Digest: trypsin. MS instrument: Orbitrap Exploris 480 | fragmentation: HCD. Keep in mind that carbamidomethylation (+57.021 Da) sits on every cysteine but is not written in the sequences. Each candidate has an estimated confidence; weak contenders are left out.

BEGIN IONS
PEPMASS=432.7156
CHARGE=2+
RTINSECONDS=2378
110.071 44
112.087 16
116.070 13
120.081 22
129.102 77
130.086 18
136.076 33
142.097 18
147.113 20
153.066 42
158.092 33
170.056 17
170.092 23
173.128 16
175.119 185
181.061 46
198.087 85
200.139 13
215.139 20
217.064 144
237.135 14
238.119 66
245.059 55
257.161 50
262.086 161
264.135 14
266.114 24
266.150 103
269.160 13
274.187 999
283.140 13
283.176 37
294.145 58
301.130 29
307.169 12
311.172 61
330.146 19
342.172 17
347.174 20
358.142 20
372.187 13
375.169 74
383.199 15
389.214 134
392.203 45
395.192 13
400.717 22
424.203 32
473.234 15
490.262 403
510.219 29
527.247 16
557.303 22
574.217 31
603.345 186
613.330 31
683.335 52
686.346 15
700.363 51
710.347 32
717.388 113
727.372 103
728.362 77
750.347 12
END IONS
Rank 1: M[+15.9949]NITDVR (0.99)
Formula: C34H61N11O13S
Calculated mass: 863.4171 Da
Mass error: -0.5 ppm
Matched intensity: 66%
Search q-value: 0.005
Precursor neutral mass: 863.417 Da
Interpreted peaks: y1 at 175.12; y2 at 274.19; y3 at 389.21; y4 at 490.26; y5 at 603.35; y6 at 717.39; b2 at 262.09; b3 at 375.17; y1-NH3 at 158.09; y2-NH3 at 257.16; y3-NH3 at 372.19; y4-NH3 at 473.23; y6-NH3 at 700.36; b2-CH4SO at 198.09; b2-NH3 at 245.06; b3-CH4SO at 311.17; b3-NH3 at 358.14; b5-CH4SO at 527.25; b5-NH3 at 574.22; a3 at 347.17; precursor-CH4SO^2+ at 400.72; precursor-NH3^2+ at 424.20; internal IT at 215.14; immonium R-NH3 at 112.09